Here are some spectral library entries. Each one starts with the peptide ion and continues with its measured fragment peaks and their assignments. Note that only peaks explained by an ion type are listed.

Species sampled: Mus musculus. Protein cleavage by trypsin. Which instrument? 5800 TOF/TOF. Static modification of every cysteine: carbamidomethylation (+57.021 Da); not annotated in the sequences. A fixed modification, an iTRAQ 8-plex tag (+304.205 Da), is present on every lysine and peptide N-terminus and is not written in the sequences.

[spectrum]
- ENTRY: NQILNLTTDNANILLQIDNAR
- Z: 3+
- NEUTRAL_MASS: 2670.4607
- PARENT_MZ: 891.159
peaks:
175.121	123 (y1)
230.079	128 (internal DN)
242.150	54 (internal QI)
300.131	53 (internal NAN)
419.249	127 (b1)
475.228	394 (y4)
547.313	202 (b2)
588.312	484 (y5)
716.374	919 (y6)
773.481	291 (b4)
829.459	675 (y7)
887.524	291 (b5)
942.542	923 (y8)
1000.604	263 (b6)
1055.615	130 (y9)
1083.644	119 (b7-H2O)
1101.654	306 (b7)
1169.667	341 (y10)
1431.780	211 (b10)
1484.797	134 (b11-H2O)
1502.814	999 (b11)
1599.825	164 (b12-NH3)
1711.923	395 (b13-H2O)
1729.942	768 (b13)
1843.037	75 (b14)
Confidence: firm

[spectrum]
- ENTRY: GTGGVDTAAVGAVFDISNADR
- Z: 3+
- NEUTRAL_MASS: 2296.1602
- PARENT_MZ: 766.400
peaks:
143.120	152 (internal AV-CO)
171.114	82 (internal AV)
175.120	188 (y1)
201.125	50 (internal IS)
562.257	188 (y5)
577.327	126 (b4)
675.342	346 (y6)
676.393	287 (b5)
790.376	377 (y7)
791.419	273 (b6)
892.475	502 (b7)
937.442	459 (y8)
945.494	539 (b8-H2O)
963.505	612 (b8)
1034.541	999 (b9)
1036.504	162 (y9)
1133.608	35 (b10)
1164.563	394 (y11)
1263.640	124 (y12)
Confidence: firm